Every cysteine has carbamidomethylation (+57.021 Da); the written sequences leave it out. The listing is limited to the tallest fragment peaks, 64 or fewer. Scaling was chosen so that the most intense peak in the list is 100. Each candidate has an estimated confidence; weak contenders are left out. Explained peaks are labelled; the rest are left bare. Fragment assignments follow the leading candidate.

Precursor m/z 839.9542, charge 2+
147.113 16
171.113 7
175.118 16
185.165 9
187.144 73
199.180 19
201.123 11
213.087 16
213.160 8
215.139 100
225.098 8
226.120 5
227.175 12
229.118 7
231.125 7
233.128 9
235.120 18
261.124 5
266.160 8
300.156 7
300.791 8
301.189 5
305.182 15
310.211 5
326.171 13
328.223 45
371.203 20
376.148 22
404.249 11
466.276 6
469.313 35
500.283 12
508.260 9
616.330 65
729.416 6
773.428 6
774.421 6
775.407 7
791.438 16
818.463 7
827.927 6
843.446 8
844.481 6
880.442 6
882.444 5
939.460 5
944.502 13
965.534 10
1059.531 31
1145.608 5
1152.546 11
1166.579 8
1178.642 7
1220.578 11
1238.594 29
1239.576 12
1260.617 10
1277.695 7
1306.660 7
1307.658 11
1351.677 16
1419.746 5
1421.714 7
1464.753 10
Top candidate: unassigned
Measured neutral mass: 1677.894 Da

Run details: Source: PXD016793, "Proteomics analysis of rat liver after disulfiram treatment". Derived from Rattus norvegicus. Proteins were subjected to digestion with trypsin. Precursors were fragmented using HCD; instrument: Q Exactive.